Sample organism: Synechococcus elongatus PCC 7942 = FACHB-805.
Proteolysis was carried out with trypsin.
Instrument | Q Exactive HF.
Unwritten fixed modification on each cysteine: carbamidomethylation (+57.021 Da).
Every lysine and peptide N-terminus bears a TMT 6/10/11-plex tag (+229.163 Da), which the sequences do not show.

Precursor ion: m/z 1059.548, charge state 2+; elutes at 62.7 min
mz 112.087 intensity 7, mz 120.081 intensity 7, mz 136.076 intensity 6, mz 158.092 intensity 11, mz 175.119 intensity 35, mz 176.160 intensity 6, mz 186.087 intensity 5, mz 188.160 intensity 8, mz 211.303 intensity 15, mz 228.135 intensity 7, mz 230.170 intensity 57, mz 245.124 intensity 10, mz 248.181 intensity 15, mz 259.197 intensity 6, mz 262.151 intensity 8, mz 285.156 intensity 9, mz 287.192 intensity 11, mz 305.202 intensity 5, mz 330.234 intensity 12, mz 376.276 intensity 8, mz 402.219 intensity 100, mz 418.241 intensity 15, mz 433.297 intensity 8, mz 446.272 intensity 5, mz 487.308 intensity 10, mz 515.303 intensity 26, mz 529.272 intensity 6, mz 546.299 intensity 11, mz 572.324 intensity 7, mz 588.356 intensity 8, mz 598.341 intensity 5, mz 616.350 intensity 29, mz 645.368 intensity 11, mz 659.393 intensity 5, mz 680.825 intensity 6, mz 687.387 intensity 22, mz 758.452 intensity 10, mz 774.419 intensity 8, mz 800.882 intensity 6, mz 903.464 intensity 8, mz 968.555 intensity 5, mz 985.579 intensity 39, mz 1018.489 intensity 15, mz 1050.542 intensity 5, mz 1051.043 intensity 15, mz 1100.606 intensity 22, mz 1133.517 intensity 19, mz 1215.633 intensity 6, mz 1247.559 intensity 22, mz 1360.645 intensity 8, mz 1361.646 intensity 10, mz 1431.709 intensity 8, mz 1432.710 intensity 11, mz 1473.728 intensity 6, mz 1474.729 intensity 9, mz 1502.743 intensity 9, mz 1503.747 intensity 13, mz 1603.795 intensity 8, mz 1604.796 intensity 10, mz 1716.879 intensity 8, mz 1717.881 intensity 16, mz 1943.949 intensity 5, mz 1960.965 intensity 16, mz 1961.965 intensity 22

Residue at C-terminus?
R, arginine.

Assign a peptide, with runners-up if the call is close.
GDLTASEDDNILVQGVSR 99%

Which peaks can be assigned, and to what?
y1 = 175.12, y2 = 262.15, y4 = 418.24, y5 = 546.30, y6 = 645.37, y7 = 758.45, y9 = 985.58, y10 = 1100.61, y11 = 1215.63, y13 = 1431.71, y14 = 1502.74, y15 = 1603.80, y16 = 1716.88, b1 = 287.19, b2 = 402.22, b3 = 515.30, b4 = 616.35, b5 = 687.39, b6 = 774.42, b7 = 903.46, b8 = 1018.49, b9 = 1133.52, b10 = 1247.56, b11 = 1360.65, b12 = 1473.73, y1-NH3 = 158.09, y2-NH3 = 245.12, y5-NH3 = 529.27, y9-NH3 = 968.56, b4-H2O = 598.34, a1 = 259.20, a3 = 487.31, a4 = 588.36, a5 = 659.39, prec-H2O++ = 1050.54, prec-NH3++ = 1051.04, internal QG = 186.09, internal NI = 228.14, internal VQG = 285.16, immonium R-NH3 = 112.09, whole tag = 230.17, b11 isotope = 1361.65, y13 isotope = 1432.71, b12 isotope = 1474.73, y14 isotope = 1503.75, y15 isotope = 1604.80